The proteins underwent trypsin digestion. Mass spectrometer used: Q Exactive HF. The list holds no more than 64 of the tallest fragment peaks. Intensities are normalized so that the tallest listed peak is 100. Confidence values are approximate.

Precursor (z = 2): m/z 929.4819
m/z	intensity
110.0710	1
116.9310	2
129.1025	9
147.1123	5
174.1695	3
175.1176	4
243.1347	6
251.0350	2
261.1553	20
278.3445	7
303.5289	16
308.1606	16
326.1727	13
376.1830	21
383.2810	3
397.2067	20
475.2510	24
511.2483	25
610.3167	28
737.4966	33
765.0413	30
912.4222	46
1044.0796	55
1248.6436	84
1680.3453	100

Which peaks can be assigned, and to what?
147.1123 y1; 261.1553 y2; 376.1830 y3; 475.2510 y4; 1248.6436 y11; 326.1727 b3; 397.2067 b4; 511.2483 b5; 610.3167 b6; 129.1025 y1-H2O; 308.1606 b3-H2O

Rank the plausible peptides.
[Gln->pyro-Glu]-QTIANVTTKQESVVDNK (99%)

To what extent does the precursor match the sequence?
With a calculated m/z of 929.4813, the error comes to +0.7 ppm.

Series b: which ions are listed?
b3, b4, b5 and b6.

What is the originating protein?
Small ribosomal subunit protein uS3c (rps3, A0A218N8I0), residues 417 to 433.